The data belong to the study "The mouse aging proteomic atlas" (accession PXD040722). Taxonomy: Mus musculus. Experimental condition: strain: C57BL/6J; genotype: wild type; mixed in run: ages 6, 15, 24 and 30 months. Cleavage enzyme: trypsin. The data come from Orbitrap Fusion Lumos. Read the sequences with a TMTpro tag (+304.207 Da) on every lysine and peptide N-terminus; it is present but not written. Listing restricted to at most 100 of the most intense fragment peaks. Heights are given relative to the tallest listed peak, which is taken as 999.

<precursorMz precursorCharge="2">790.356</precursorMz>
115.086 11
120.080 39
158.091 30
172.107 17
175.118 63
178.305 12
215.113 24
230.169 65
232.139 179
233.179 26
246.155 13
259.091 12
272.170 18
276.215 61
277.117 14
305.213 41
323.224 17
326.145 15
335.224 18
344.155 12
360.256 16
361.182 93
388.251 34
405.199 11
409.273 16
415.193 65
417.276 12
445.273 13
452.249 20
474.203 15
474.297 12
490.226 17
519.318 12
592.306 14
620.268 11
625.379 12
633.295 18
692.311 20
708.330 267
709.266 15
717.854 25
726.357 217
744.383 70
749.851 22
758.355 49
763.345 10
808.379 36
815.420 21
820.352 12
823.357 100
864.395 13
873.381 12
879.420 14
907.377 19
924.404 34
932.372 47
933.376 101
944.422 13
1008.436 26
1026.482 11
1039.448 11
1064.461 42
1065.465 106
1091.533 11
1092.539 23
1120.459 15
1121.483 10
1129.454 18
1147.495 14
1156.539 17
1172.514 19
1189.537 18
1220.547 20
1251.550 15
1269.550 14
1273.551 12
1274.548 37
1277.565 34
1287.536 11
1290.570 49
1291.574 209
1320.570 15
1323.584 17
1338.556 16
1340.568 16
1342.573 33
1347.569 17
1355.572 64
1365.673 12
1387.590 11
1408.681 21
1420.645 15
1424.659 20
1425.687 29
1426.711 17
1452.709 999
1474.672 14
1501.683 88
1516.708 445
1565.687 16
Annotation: 175.118 (y1), 232.139 (y2), 361.182 (y3), 490.226 (y4), 708.330 (y6), 823.357 (y7), 924.404 (y8), 452.249 (b1), 158.091 (y1-NH3), 215.113 (y2-NH3), 344.155 (y3-NH3), 620.268 (y5-NH3), 907.377 (y8-NH3), 1064.461 (y10-CH4SO), 445.273 (b2-CH4SO), 592.306 (b3-CH4SO), 808.379 (b5-CH4SO), 879.420 (b6-CH4SO), 1026.482 (b7-CH4SO), 1387.590 (b10-H2O), 758.355 (precursor-CH4SO²⁺), 120.080 (F immonium), 305.213 (tag ion)
Top hit: M(+15.99)GM(+15.99)TDAFEEGR
ID confidence: 0.99
Mods: oxidation on M1 and oxidation on M3 | Elemental formula: C58[13C]7H103N15[15N]2O24S2 | Monoisotopic mass: 1578.6979 Da | Intensity explained: 24% | Backbone bonds with an ion: 8 of 10 | Source protein: OTTMUSG00000000712 protein (Serpinb6d, Q3UWK8) | Protein positions: 291-301